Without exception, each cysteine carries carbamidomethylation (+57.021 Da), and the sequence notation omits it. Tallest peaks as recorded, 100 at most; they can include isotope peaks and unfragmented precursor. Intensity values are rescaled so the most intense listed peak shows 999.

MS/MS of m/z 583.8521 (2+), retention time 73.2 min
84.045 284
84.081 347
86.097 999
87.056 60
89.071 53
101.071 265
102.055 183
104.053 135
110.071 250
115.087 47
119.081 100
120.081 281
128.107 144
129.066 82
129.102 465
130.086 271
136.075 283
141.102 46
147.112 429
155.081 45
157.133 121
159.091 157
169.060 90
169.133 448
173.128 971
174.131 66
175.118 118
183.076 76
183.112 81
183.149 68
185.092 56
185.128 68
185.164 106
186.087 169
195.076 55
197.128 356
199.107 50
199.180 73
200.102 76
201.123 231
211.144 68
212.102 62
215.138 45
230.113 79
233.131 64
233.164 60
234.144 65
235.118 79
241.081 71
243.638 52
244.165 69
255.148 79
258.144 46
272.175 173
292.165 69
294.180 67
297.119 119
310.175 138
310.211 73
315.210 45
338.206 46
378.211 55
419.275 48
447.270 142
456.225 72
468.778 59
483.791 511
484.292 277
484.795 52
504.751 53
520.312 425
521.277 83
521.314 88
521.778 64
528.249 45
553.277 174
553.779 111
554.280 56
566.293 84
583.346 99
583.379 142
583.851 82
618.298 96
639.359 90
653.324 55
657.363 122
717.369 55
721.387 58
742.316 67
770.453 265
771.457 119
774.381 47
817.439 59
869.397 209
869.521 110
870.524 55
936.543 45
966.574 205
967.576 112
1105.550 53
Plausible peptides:
1. SLPVIHPLYK | almost certain, 99%
Mods: none
Molecular formula: C57H91N13O13
Calculated monoisotopic mass: 1165.6859 Da
Precursor error: +3.2 ppm
Explained intensity: 51%
Cleavages seen: 7 of 9
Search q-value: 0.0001
Order not shown by the fragments: S1-L2, P7-L8
Matched peaks:
ion	m/z
imm K-17	84.081
imm L/I	86.097
imm H	110.071
y1-18	129.102
y1-17	130.086
imm Y	136.075
y1	147.112
a2	173.128
a2 iso1	174.131
b2-18	183.112
b2	201.123
y2-18	292.165
y2	310.175
int(LPV)	310.211
int(PVIH)	447.270
y8(2+)	483.791
y8(2+) iso1	484.292
y8(2+) iso2	484.795
y4	520.312
y4 iso1	521.314
parent(2+)	583.851
y5	657.363
y6	770.453
y6 iso1	771.457
y7	869.521
y7 iso1	870.524
y8	966.574
y8 iso1	967.576

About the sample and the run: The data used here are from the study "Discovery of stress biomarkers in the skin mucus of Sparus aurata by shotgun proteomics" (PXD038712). Sampled organism(s): Sparus aurata. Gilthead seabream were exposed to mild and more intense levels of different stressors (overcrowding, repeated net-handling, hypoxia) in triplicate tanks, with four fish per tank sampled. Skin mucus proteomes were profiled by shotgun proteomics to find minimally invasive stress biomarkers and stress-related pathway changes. Experimental condition: material: skin mucus; treatment: hypoxia. The digesting enzyme was trypsin. Data acquired on Q Exactive.